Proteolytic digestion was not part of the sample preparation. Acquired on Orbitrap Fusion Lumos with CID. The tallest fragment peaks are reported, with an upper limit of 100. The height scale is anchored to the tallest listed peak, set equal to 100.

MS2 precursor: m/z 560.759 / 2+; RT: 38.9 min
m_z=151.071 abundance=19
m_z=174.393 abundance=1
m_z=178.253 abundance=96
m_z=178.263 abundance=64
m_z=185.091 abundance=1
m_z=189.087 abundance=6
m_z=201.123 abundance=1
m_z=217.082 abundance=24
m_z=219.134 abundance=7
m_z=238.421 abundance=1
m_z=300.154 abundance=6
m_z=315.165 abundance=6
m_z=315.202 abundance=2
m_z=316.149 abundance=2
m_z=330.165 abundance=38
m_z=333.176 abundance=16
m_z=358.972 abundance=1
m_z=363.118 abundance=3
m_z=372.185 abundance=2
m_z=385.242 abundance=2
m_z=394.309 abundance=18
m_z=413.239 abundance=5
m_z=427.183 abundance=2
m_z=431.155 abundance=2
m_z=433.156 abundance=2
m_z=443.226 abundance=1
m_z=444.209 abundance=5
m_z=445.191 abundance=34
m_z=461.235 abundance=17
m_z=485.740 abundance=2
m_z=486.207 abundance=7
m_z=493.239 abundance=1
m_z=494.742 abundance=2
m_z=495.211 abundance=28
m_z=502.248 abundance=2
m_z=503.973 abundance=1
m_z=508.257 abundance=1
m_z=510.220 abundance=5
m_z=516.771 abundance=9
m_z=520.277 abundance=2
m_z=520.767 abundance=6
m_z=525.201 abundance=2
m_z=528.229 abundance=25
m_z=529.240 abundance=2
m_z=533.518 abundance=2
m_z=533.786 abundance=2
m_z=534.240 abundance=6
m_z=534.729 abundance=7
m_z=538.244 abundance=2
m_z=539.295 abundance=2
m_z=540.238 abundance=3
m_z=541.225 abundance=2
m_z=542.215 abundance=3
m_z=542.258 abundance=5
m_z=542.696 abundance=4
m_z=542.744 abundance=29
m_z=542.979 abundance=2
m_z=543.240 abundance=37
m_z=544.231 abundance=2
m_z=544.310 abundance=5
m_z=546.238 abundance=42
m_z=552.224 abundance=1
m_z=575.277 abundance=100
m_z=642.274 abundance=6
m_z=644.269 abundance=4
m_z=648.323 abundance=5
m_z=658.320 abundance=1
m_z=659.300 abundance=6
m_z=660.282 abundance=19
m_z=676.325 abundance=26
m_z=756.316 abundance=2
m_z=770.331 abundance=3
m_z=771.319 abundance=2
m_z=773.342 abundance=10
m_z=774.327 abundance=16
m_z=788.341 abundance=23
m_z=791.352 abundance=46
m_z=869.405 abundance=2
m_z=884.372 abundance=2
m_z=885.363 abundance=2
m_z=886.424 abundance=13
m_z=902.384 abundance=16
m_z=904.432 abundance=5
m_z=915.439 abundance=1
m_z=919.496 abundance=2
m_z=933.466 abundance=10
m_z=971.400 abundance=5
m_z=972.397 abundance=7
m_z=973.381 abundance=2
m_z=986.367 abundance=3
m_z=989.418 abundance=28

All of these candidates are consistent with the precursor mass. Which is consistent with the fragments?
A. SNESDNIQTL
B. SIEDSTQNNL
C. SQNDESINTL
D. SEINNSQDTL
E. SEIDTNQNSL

E.

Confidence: confident, 99%
Interpreted peaks:
189.09 a2
201.12 y2-H2O
217.08 b2
219.13 y2
315.17 y3-H2O
316.15 y3-NH3
330.17 b3
333.18 y3
427.18 b4-H2O
443.23 y4-H2O
444.21 y4-NH3
445.19 b4
461.24 y4
528.23 b5-H2O
546.24 b5
575.28 y5
642.27 b6-H2O
658.32 y6-H2O
659.30 y6-NH3
660.28 b6
676.33 y6
770.33 b7-H2O
771.32 b7-NH3
773.34 y7-H2O
774.33 y7-NH3
788.34 b7
791.35 y7
884.37 b8-H2O
885.36 b8-NH3
886.42 y8-H2O
902.38 b8
904.43 y8
971.40 b9-H2O
972.40 b9-NH3
989.42 b9